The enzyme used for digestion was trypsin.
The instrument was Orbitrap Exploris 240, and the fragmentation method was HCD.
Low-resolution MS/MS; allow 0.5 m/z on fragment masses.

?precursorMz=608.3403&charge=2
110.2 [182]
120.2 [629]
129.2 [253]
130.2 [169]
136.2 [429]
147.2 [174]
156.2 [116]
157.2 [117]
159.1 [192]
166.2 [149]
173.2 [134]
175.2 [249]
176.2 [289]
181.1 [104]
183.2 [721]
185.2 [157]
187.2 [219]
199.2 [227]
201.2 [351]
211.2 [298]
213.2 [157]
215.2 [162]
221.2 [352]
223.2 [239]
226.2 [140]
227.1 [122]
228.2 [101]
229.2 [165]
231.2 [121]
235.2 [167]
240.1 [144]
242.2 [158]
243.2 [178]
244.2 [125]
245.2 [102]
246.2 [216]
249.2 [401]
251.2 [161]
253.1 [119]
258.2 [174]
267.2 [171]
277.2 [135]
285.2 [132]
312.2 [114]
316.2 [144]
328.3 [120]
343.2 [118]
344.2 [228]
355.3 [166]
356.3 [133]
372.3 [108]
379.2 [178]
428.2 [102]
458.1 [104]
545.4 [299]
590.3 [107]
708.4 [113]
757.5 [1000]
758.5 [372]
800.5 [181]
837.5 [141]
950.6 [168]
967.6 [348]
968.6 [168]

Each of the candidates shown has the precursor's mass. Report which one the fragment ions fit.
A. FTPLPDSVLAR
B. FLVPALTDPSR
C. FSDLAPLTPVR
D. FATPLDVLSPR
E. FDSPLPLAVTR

(A)
Matched b and y ions per candidate: 8 for A, 2 for B, 2 for C, 2 for D and 2 for E.

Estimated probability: 0.99
Peak labels:
y1-18 157.2
y1 175.2
a2 221.2
y2-17 229.2
b2-18 231.2
y2 246.2
b2 249.2
b3-18 328.3
y7^2+ 379.2
y5 545.4
y7 757.5
y9-17 950.6
y9 967.6
y9 13C 968.6